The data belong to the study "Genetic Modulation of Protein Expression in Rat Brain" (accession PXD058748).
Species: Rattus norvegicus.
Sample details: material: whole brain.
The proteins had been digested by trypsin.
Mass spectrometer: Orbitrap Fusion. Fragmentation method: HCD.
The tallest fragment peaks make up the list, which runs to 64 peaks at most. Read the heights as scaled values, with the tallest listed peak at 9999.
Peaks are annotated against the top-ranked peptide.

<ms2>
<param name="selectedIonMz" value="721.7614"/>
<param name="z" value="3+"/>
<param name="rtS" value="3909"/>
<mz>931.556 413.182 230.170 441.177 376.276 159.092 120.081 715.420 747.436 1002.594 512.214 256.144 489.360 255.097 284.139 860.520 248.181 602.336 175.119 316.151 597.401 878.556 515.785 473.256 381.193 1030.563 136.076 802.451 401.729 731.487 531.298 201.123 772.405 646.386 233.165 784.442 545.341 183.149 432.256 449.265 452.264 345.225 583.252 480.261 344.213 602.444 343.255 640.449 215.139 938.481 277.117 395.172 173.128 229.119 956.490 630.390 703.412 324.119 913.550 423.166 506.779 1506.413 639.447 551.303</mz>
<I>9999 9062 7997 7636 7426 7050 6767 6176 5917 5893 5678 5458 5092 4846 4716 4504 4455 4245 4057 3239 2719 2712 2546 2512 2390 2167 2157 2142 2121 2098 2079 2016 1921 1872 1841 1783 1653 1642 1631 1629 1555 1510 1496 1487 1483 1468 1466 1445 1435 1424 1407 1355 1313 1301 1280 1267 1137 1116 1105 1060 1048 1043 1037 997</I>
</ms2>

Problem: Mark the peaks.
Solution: 376.276 = y(1), 489.360 = y(2), 602.444 = y(3), 731.487 = y(4), 878.556 = y(5), 531.298 = b(3), 602.336 = b(4), 715.420 = b(5), 802.451 = b(6), 1030.563 = b(8), 784.442 = b(6)-H2O, 316.151 = internal SLD, 120.081 = imm. F, 230.170 = tag ion

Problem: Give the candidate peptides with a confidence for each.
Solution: (tmt)-TAEALSLDAALFELIK(tmt)
Confidence: 0.99
Runners-up: none found

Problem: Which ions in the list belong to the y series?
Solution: y1, y2, y3, y4 and y5.

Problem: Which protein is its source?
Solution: Serine/threonine-protein kinase SMG1 (Smg1, A0A8I6GK52), residues 3313 to 3328.

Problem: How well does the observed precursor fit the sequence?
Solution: The error is +0.9 ppm, given a calculated m/z of 721.7607.